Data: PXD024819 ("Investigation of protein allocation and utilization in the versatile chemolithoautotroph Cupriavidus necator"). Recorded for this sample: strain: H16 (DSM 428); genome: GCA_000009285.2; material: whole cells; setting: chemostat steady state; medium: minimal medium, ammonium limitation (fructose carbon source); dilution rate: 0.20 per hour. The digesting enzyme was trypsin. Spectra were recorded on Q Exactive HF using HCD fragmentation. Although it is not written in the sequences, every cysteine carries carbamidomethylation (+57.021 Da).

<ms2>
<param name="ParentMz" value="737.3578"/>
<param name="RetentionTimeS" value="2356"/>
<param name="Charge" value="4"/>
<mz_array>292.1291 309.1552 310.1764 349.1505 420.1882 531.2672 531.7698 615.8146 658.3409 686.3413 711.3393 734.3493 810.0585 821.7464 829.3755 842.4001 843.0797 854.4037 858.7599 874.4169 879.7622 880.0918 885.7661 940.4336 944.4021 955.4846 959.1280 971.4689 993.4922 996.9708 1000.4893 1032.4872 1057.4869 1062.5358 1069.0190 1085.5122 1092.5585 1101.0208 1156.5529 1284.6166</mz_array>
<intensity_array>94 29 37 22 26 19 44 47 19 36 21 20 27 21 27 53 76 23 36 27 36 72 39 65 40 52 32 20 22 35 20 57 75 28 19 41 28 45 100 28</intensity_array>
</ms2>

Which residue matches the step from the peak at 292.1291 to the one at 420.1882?
The distance between the peaks is 128.0591, which fits the residue mass of glutamine (Q), 128.0586.

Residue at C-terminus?
Lysine, symbol K.

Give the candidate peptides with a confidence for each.
AGYQVNIHAIGDATNHQVLDAM(ox)ETAYK
Certainty: confident

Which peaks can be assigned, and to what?
292.1291 = b3, 310.1764 = y2, 349.1505 = int GYQ, 420.1882 = b4, 711.3393 = y12^2+, 734.3493 = y20^3+, 810.0585 = y22^3+, 829.3755 = y7, 843.0797 = y23^3+, 854.4037 = y15^2+, 885.7661 = y24^3+, 940.4336 = y17^2+, 944.4021 = y8, 959.1280 = y26^3+, 993.4922 = b19-NH3^2+, 996.9708 = y18^2+, 1000.4893 = y19-CH4SO^2+, 1032.4872 = y19^2+, 1057.4869 = y9, 1069.0190 = y20-CH4SO^2+, 1092.5585 = y10-CH4SO, 1101.0208 = y20^2+, 1156.5529 = y10, 1284.6166 = y11

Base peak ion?
For m/z 1156.5529, the assignment is y10: the last 10 residues (VLDAMETAYK), charge 1+.

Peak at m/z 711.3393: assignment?
mz=711.3393; ion=y12^2+; description=the last 12 residues (HQVLDAMETAYK), charge 2+

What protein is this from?
Amidohydrolase (E6A55_31655, A0AAF1D4P8), residues 350 to 376 (not unique: other genes encoding it, 1).